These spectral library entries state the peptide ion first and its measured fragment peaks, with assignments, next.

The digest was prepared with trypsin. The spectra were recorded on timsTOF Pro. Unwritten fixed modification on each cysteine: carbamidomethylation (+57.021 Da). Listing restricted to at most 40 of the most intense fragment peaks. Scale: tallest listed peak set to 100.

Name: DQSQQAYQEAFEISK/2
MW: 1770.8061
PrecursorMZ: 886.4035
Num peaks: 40
347.224 25 y3
372.147 18
431.182 23 a4
441.167 45 b4-H2O
458.254 18 y4-H2O
459.178 51 b4
476.265 92 y4
485.188 19
570.219 43 b5-NH3
578.249 25
587.231 100 b5
621.272 16
623.334 66 y5
624.345 19
640.267 17 b6-H2O
658.262 25
658.276 17 b6
694.371 47 y6
712.835 33 y12-NH3²⁺
721.338 31 y12²⁺
735.864 21
736.354 36
736.877 16
755.851 20 y13-H2O²⁺
763.814 17
764.866 44 y13²⁺
765.858 21
823.415 23 y7
877.390 22 parent-H2O²⁺
877.891 62 parent-NH3²⁺
879.919 20
888.424 42
888.450 17
951.468 92 y8
1009.465 17
1114.529 82 y9
1148.650 18
1149.484 30 b10
1185.564 94 y10
1314.612 20
Reliability: very strong, 99%

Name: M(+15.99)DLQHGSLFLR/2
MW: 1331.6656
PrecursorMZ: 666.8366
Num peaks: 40
263.066 6 b2
288.199 13 y2
314.147 11
329.184 11
376.149 34 b3
415.233 19 y7²⁺
435.266 21 y3
470.744 10 y8-NH3²⁺
479.258 8 y8²⁺
504.207 19 b4
505.204 5
527.295 6 y9-NH3²⁺
535.802 28 y9²⁺
548.349 14 y4
549.268 12
593.314 8 y10²⁺
596.314 6
598.311 9
598.799 9
604.331 14
613.264 14 a5
617.326 5
620.824 8
621.321 23
626.815 6
626.828 9
634.835 100 parent-CH4SO²⁺
635.381 23 y5
641.266 8 b5
657.830 19 parent-H2O²⁺
658.327 32 parent-NH3²⁺
692.402 61 y6
694.402 12
749.348 8
829.460 81 y7
881.317 9
899.403 6
957.513 32 y8
1050.448 5
1070.589 5 y9
Reliability: very strong, 99%